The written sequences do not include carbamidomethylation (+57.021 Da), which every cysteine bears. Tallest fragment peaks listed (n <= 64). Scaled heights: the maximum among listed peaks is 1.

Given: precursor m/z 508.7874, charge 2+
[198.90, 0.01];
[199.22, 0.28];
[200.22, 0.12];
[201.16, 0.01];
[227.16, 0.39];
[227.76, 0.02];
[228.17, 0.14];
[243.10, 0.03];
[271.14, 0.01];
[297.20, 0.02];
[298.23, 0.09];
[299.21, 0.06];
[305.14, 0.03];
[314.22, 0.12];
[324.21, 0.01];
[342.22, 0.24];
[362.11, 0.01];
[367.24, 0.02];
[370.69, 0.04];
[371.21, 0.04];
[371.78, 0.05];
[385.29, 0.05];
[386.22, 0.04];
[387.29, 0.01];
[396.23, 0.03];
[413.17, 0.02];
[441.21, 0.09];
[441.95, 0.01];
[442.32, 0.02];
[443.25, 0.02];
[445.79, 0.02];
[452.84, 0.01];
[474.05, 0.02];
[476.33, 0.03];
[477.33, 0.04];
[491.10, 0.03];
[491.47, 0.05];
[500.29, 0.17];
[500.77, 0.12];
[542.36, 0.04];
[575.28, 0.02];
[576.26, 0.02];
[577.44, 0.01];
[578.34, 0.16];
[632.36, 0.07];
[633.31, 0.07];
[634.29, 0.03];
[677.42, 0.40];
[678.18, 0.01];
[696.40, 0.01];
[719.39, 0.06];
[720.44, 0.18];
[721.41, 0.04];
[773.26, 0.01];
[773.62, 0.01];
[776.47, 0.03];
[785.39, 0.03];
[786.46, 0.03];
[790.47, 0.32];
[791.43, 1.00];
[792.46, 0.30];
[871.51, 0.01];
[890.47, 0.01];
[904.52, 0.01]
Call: LIASGVNSGAK
Probability: 0.99
Mods: none
Chemical formula: C43H77N13O15
Calculated monoisotopic mass: 1015.5662 Da
Error: -5.9 ppm
Cleavages seen: 5 of 10
Protein match: methylmalonate-semialdehyde dehydrogenase (CoA acylating) (AB1Y20_006034, A0AB34J4L3)
Protein's organism: Prymnesium parvum
Precursor neutral mass: 1015.560 Da
Order taken from the database: N7-K11
Explained peaks:
  476.33 y5
  575.28 y6 +V
  632.36 y7 +G
  719.39 y8 +S
  790.47 y9 +A
  227.16 b2 +LI
  298.23 b3 +A
  385.29 b4 +S
  199.22 a2
  500.77 parent-NH3(2+)

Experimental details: The origin of the sample is Prymnesium parvum. Enzymatic digestion was performed using trypsin. Tandem mass spectra were obtained on Orbitrap Fusion by means of CID fragmentation. The fragment scans are low resolution (about ±0.5 m/z).